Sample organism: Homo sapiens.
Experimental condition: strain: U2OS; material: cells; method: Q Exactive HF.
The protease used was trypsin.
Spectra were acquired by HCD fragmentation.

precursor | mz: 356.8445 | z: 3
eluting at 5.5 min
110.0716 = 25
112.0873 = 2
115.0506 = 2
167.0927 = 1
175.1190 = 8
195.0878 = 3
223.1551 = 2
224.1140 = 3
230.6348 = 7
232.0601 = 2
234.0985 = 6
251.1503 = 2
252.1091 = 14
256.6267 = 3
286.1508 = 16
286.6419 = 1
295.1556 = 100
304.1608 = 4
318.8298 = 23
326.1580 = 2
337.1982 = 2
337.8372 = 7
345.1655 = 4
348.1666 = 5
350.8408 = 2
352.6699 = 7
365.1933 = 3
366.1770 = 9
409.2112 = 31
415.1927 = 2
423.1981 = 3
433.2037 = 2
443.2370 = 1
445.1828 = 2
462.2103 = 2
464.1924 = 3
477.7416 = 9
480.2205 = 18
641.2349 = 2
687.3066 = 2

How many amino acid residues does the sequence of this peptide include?
Number of residues: 9.

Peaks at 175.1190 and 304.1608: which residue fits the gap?
A residue mass of 129.0426, that of glutamate (E), matches the observed gap of 129.0418.

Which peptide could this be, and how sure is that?
GGHLDERER
Confidence: 0.99
Alternative assignments: nothing close

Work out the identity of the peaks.
110.07 (Imm-H) | 112.09 (Imm-R-NH3) | 115.05 (b2) | 167.09 (int GH-CO) | 175.12 (y1) | 195.09 (int GH) | 223.16 (int HL-CO) | 224.11 (a3) | 230.63 (y3++) | 234.10 (b3-H2O) | 251.15 (int HL) | 252.11 (b3) | 286.15 (y2-H2O) | 286.64 (y4-NH3++) | 295.16 (y4++) | 304.16 (y2) | 318.83 (y7+++) | 337.20 (a4) | 337.84 (y8+++) | 350.84 (precursor-H2O+++) | 352.67 (y5++) | 365.19 (b4) | 366.18 (int HLD) | 409.21 (y6++) | 415.19 (int ERE) | 423.20 (int GHLD) | 443.24 (y3-NH3) | 462.21 (b5-H2O) | 477.74 (y7++) | 480.22 (b5) | 687.31 (y5-NH3)